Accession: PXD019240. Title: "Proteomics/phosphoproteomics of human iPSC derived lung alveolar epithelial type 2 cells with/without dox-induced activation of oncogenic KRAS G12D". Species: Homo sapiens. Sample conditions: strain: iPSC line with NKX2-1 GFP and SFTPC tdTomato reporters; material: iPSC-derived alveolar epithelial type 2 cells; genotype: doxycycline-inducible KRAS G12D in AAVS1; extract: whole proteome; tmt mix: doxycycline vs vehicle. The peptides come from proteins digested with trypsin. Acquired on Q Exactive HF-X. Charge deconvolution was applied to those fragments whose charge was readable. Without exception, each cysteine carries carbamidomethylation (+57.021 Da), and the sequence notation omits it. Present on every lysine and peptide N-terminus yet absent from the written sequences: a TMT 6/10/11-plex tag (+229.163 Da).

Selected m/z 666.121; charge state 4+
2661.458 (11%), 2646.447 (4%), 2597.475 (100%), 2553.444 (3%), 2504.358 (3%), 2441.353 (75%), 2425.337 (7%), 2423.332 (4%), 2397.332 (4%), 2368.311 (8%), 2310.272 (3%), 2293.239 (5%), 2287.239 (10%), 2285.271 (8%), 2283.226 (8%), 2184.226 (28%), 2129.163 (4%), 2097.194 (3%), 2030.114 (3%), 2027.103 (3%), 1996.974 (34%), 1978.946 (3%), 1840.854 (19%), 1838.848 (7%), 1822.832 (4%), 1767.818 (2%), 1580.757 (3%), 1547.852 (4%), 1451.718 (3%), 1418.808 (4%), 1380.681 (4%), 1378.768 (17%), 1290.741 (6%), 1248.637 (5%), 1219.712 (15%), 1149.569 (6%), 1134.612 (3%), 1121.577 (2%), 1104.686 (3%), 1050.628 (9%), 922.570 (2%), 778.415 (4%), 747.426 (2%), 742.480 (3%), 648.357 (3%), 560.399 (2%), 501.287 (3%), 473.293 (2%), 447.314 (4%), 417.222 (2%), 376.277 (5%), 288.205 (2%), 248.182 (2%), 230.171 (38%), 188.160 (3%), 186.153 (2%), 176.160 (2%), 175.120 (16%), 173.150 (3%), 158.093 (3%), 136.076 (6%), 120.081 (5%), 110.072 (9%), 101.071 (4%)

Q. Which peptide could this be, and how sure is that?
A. M[Oxidation]TSFVKDAQEQYNKLR (confidence 99%)

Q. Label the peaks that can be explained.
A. 101.071 = imm(Q), 120.081 = imm(F), 136.076 = imm(Y), 158.093 = y(1)-NH3, 175.120 = y(1), 230.171 = intact tag, 288.205 = y(2), 501.287 = b(3)-CH4SO, 648.357 = b(4)-CH4SO, 742.480 = y(4)-NH3, 747.426 = b(5)-CH4SO, 922.570 = y(5), 1050.628 = y(6), 1104.686 = b(6)-CH4SO, 1219.712 = b(7)-CH4SO, 1290.741 = b(8)-CH4SO, 1378.768 = y(9), 1418.808 = b(9)-CH4SO, 1547.852 = b(10)-CH4SO, 2097.194 = y(13), 2184.226 = y(14), 2285.271 = y(15), 2310.272 = b(14)-CH4SO, 2661.458 = precursor

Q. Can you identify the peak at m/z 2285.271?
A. m/z 2285.271 is labelled y(15), which refers to the last 15 residues (TSFVKDAQEQYNKLR), charge 1+.